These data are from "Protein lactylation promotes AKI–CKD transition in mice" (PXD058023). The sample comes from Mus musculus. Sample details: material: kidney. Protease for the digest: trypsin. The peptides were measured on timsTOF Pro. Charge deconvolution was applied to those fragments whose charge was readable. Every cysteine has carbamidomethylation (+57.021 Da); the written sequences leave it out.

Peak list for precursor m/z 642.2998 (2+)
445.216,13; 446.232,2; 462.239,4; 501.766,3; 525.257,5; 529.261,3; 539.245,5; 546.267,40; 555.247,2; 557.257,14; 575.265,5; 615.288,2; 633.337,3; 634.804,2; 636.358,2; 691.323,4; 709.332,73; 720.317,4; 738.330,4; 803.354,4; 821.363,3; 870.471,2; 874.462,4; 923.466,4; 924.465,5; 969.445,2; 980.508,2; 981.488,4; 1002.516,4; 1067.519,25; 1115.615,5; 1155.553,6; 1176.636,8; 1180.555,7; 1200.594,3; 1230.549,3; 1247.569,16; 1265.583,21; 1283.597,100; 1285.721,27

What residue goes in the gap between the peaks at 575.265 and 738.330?
The gap comes to 163.065. The residue that fits is tyrosine (Y), residue mass 163.063.

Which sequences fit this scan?
ESSGK(+86.04)YTFAAH
Match confidence: highly likely, 90%

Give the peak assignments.
445.216 → y4
462.239 → y7++
525.257 → y9-H2O++
546.267 → y5
557.257 → b5-H2O
575.265 → b5
691.323 → y6-H2O
709.332 → y6
720.317 → b6-H2O
738.330 → b6
821.363 → b7-H2O
923.466 → y7
1067.519 → y9
1283.597 → precursor